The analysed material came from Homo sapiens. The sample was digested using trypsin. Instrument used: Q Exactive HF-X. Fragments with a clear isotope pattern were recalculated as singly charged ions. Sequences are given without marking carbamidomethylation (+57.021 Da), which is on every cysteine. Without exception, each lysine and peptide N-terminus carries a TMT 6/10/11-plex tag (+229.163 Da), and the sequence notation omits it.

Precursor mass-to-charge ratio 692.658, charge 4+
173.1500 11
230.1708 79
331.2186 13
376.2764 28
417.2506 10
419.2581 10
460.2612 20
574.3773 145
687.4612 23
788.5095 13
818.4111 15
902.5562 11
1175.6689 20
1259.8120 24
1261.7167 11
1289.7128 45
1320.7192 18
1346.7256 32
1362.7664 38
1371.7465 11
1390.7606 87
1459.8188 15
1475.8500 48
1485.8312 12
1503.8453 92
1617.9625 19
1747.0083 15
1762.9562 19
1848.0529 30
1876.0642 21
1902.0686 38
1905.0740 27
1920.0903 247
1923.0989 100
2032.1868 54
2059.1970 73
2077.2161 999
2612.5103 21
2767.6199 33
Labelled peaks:
mz,ion
230.1708,intact tag
2767.6199,parent+
1905.0740,b14+
331.2186,y6+++
1261.7167,b17++
Assignment: GATYGKPVHHGVNQLKFAR
Confidence in the match: uncertain, 60%
Runners-up: another sequence or form [uncertain, 40%]
Measured neutral mass: 2766.603 Da